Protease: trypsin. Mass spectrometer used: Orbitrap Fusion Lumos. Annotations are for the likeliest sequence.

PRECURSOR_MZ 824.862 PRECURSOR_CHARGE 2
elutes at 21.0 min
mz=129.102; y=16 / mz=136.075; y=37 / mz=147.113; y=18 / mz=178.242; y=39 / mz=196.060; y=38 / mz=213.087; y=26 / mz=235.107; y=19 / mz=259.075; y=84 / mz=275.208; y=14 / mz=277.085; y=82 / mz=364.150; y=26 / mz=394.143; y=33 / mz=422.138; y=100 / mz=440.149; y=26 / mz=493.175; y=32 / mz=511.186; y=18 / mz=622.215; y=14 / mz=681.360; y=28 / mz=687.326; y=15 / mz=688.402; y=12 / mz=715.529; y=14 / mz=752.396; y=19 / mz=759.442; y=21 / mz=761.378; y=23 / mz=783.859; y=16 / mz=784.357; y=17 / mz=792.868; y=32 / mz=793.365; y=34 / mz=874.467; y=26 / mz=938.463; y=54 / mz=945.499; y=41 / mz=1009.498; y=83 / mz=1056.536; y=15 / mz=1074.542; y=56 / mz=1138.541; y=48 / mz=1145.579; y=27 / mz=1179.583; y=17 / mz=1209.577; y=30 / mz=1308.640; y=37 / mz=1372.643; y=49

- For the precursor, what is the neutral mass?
  1647.709 Da, from (m/z − 1.00728) × 2.

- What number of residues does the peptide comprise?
  A total of 15 residues.

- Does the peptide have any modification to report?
  Yes, it is modified: oxidation on M2 and oxidation on M11.

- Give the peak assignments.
  147.11 -> y1 +K, 275.21 -> y2 +K, 681.36 -> y6, 752.40 -> y7 +A, 938.46 -> y9 +DA, 1009.50 -> y10 +A, 1138.54 -> y11 +E, 1209.58 -> y12 +A, 1372.64 -> y13 +Y, 277.09 -> b2 +EM[Oxidation], 440.15 -> b3 +Y, 511.19 -> b4 +A, 129.10 -> y1-H2O, 688.40 -> y7-CH4SO, 874.47 -> y9-CH4SO, 945.50 -> y10-CH4SO, 1074.54 -> y11-CH4SO, 1145.58 -> y12-CH4SO, 1308.64 -> y13-CH4SO, 213.09 -> b2-CH4SO, 259.08 -> b2-H2O, 422.14 -> b3-H2O, 493.18 -> b4-H2O, 622.22 -> b5-H2O, 792.87 -> precursor-CH4SO++, 235.11 -> int. YA, 364.15 -> int. YAE, 136.08 -> imm(Y), 793.37 -> precursor-CH4SO++ iso1

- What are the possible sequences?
  EM[Oxidation]YAEADAATM[Oxidation]SAKK
Conf.: 99%

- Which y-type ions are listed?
  y1, y2, y6, y7, y9, y10, y11, y12 and y13.

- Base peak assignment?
  m/z 422.138 is due to b3-H2O, that is, the first 3 residues (EMY), charge 1+ after loss of water.